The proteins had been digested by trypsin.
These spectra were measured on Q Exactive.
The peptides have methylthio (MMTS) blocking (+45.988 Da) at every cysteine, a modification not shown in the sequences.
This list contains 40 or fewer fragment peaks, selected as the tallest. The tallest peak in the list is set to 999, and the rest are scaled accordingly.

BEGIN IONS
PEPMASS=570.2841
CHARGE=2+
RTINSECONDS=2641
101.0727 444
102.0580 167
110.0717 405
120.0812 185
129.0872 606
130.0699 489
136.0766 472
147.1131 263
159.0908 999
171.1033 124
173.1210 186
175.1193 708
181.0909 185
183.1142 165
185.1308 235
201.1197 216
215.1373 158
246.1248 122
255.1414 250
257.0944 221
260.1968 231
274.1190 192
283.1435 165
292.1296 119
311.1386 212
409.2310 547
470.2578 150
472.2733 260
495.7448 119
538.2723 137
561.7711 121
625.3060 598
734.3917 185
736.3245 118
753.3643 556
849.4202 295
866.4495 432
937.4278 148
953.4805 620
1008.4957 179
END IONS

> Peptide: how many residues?
9 residues.

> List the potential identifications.
WSLQSEPHR
How sure: almost certain

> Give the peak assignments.
175.1193 y1
409.2310 y3
538.2723 y4
625.3060 y5
753.3643 y6
866.4495 y7
953.4805 y8
274.1190 b2
849.4202 y7-NH3
246.1248 a2
561.7711 precursor-NH3 2+
110.0717 imm(H)
159.0908 imm(W)

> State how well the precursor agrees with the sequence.
Calculated m/z: 570.2833; error: +1.5 ppm.

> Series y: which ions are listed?
y1, y3, y4, y5, y6, y7 and y8.

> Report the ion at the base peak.
The peak at m/z 159.0908 comes from imm(W), that is, the immonium ion of tryptophan.

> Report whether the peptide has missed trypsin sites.
None were missed.